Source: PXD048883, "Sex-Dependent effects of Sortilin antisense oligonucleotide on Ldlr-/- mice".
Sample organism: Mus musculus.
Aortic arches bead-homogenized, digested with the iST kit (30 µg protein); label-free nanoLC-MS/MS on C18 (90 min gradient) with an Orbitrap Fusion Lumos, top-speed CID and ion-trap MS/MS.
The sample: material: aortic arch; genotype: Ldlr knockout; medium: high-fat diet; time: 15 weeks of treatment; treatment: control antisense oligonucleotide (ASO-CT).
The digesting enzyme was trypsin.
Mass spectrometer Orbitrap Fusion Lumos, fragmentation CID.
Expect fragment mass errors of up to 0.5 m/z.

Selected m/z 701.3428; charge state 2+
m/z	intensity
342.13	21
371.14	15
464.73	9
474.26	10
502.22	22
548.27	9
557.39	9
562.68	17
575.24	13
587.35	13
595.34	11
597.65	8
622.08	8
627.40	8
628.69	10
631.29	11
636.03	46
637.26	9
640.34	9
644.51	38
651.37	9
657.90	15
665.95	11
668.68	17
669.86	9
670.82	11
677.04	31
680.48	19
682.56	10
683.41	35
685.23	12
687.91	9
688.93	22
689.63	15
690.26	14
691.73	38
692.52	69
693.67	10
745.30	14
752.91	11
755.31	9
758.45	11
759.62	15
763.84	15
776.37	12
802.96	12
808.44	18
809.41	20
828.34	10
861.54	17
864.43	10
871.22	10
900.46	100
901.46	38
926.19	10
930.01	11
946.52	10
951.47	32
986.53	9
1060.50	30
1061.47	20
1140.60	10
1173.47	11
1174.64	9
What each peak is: 575.24 -> y5, 690.26 -> y6 +D, 900.46 -> y8 +PI, 1060.50 -> y9 +C(cam), 1173.47 -> y10 +L, 587.35 -> y10(2+), 636.03 -> y11(2+) +P, 342.13 -> b3 +MPL, 502.22 -> b4 +C(cam), 1140.60 -> b10, 809.41 -> b7-H2O, 474.26 -> a4, 692.52 -> precursor-H2O(2+), 901.46 -> y8 13C, 1061.47 -> y9 13C, 1174.64 -> y10 13C
Peptide: MPLC(cam)PIDEAIDK (99%)
Modified residues: carbamidomethylation on C4
Molecular formula: C60H100N14O20S2
Calculated monoisotopic mass: 1400.6680 Da
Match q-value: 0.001
Source protein: Resistin (Retn, Q99P87)
Specificity: one end was not made by the enzyme